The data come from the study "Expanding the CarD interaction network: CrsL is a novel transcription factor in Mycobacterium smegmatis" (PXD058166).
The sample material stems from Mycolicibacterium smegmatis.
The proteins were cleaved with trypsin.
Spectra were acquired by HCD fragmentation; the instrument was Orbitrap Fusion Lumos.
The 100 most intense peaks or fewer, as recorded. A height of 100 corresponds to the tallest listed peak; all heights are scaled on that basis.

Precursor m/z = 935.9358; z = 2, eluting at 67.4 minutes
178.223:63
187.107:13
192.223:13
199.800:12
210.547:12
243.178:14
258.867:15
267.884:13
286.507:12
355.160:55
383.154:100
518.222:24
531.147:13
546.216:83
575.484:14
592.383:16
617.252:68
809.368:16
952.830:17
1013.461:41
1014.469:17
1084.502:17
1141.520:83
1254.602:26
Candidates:
1. (pyro)-QGDVYAIGAGFGQDFTGGK | 90%
PTMs: cyclisation to pyroglutamate on the N-terminus
Formula: C84H119N21O28
Monoisotopic mass: 1869.8533 Da
Precursor mass error: +2.0 ppm
Share of listed intensity explained: 72%
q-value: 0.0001
Species: Mycolicibacterium smegmatis
Measured neutral mass: 1869.857 Da
Order taken from the database: Q1-V4, G10-F11, G12-K19
Annotated peaks:
y(2)-NH3 187.107
a(4) 355.160
b(4) 383.154
a(5) 518.222
b(5) 546.216
b(6) 617.252
y(8) 809.368
y(10) 1013.461
y(10) 13C 1014.469
y(11) 1084.502
y(12) 1141.520
y(13) 1254.602